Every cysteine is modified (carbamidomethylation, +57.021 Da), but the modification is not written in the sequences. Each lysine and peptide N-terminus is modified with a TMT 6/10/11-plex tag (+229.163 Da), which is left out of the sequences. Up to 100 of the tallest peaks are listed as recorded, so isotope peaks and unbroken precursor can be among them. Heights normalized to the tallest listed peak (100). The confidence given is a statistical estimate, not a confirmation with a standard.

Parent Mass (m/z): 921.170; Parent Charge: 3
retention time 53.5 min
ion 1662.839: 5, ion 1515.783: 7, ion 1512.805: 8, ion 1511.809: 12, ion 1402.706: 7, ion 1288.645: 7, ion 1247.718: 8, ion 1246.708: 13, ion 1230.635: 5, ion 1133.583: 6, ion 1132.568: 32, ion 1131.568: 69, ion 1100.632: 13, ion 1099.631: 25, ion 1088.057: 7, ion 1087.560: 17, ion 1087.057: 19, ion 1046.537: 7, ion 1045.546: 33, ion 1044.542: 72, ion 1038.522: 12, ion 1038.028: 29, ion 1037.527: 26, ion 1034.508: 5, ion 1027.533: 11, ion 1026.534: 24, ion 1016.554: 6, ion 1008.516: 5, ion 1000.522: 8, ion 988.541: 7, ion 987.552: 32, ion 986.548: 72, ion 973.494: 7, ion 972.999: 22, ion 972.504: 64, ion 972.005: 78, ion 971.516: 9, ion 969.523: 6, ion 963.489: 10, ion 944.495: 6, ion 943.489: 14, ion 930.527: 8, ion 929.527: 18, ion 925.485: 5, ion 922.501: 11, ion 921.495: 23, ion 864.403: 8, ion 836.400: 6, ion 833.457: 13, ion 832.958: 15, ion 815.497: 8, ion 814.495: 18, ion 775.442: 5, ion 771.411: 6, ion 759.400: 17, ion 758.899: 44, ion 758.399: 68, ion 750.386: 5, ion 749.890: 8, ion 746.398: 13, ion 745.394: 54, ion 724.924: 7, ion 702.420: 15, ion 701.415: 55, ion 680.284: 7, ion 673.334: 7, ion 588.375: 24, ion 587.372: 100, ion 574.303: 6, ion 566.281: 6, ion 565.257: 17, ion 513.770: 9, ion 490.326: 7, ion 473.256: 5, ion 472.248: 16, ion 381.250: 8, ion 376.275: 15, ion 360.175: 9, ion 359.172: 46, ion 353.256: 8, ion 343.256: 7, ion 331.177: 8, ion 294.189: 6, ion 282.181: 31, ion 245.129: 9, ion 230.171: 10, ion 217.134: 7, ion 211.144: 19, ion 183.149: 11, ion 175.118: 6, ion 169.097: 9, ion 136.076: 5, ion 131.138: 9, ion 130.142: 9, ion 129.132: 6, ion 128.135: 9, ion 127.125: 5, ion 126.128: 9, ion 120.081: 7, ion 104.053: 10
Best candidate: IEGSEPTTPFNLFIGN(+0.98)LNPNK (99%)
Molecular formula: C120[13C]8H199N27[15N]2O38
Share of listed intensity explained: 49%
Cleavages seen: 15 of 20
Protein match: Nucleolin (Ncl, P13383)
Taxon: Rattus norvegicus
Stretches of unproven order: E2-E5, P6-T7, P9-F10
Fragment matches: 376.275 y1 | 490.326 y2 | 587.372 y3 | 294.189 y3^2+ | 701.415 y4 | 814.495 y5 | 929.527 y6 | 986.548 y7 | 1099.631 y8 | 1246.708 y9 | 343.256 b1 | 745.394 b5 | 943.489 b7 | 1044.542 b8 | 1288.645 b10 | 1402.706 b11 | 1515.783 b12 | 1662.839 b13 | 969.523 y7-17 | 925.485 b7-18 | 1026.534 b8-18 | 1016.554 a8 | 217.134 internal-PF-28 | 245.129 internal-PF | 359.172 internal-PFN | 120.081 imm(F) | 230.171 tag ion | 126.128 reporter ion | 127.125 reporter ion | 128.135 reporter ion | 129.132 reporter ion | 130.142 reporter ion | 131.138 reporter ion | 360.175 internal-PFN M+1 | 588.375 y3 M+1 | 702.420 y4 M+1 | 746.398 b5 M+1 | 815.497 y5 M+1 | 930.527 y6 M+1 | 944.495 b7 M+1 | 987.552 y7 M+1 | 1027.533 b8-18 M+1 | 1045.546 b8 M+1 | 1100.632 y8 M+1 | 1247.718 y9 M+1

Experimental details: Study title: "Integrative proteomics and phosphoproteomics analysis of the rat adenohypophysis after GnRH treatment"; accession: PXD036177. The sample was taken from Rattus norvegicus. Adenohypophysis lysed in 8 M urea, reduced, alkylated, trypsin digested, TMT labelled, high-pH reverse-phase fractionated, IMAC phosphopeptide enrichment; EASY-nLC 1200 nanoLC coupled to Q Exactive HF-X, DDA, MaxQuant. Conditions of this sample: material: adenohypophysis; multiplexed conditions: negative control and GnRH (gonadorelin) treated. The proteins had been digested by trypsin. The technique used to fragment the peptides was HCD.